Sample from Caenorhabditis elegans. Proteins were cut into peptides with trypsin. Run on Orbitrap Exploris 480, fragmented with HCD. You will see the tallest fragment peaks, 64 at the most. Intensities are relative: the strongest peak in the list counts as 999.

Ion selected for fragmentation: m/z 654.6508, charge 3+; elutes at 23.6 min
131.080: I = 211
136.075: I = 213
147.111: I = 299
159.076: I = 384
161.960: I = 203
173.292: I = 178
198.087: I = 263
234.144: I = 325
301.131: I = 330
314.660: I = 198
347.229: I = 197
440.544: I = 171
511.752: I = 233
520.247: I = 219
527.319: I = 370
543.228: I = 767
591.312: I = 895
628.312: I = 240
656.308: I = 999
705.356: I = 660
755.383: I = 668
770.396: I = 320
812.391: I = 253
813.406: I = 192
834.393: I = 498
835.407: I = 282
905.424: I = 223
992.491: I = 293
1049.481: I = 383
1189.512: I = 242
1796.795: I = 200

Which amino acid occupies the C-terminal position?
Lysine (K)

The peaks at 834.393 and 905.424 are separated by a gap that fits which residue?
That is a gap of 71.031, so it matches alanine (A) (residue mass 71.037).

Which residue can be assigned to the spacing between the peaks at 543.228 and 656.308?
A difference of 113.080 is observed; it matches leucine or isoleucine (L/I), residue mass 113.084.

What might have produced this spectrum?
YHNQLVGTGSAENPM(ox)ISK
Posterior probability: 0.99
Other possibilities: none

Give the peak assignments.
* 131.080 = int GT-28
* 136.075 = Y immonium
* 147.111 = y1
* 159.076 = int GT
* 234.144 = y2
* 301.131 = b2
* 347.229 = y3
* 520.247 = b10-18^2+
* 543.228 = b4
* 591.312 = y5
* 628.312 = a5
* 656.308 = b5
* 705.356 = y6
* 755.383 = b6
* 770.396 = y7-64
* 812.391 = b7
* 834.393 = y7
* 905.424 = y8
* 992.491 = y9
* 1049.481 = y10

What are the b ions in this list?
b2, b4, b5, b6 and b7.